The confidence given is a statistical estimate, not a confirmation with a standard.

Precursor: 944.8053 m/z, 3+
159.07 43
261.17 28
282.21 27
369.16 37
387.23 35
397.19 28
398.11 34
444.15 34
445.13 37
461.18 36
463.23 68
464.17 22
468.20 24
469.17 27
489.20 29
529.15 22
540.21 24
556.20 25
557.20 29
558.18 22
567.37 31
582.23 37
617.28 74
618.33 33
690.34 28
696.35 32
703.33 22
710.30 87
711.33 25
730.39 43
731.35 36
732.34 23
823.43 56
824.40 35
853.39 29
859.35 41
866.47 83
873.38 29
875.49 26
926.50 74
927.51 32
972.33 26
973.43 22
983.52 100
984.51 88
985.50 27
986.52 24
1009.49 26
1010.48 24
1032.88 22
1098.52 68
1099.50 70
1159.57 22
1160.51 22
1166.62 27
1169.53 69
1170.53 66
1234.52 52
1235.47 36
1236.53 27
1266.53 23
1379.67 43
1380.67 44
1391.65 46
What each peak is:
m/z 582.23: y5
m/z 710.30: y7
m/z 823.43: y8
m/z 1009.49: y9
m/z 1266.53: y12
m/z 1379.67: y13
m/z 369.16: b4
m/z 468.20: b5
m/z 567.37: b6
m/z 1032.88: y20-NH3^2+ or y20-H2O^2+
m/z 711.33: y7 isotope
m/z 824.40: y8 isotope
m/z 1380.67: y13 isotope
Best candidate: TGLPVVIANDANC[+57.0215]AGLGEAWLGAGSQYK, 0.90
Modified residues: carbamidomethylation on C13
Precursor mass error: +1.0 ppm
Backbone bonds with an ion: 9 of 27
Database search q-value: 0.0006
Protein: ROK domain containing protein (Tery_2875, Q110M6)
Position in protein: 106-133
Species: Trichodesmium erythraeum
Precursor neutral mass: 2831.394 Da
Order not shown by the fragments: T1-P4, I7-G15, G17-A19, G22-A23, G24-K28

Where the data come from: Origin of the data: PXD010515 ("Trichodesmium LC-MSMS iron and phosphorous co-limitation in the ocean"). Sampled organism(s): Trichodesmium erythraeum IMS101. Proteins extracted, embedded in polyacrylamide tube gel, reduced, alkylated, trypsin digested, peptides extracted; label-free LC-MS/MS on Orbitrap Fusion. Experimental condition: strain: IMS101. enzyme=trypsin. What were the spectra measured on? Orbitrap Fusion. The fragment scans are low resolution (about ±0.5 m/z).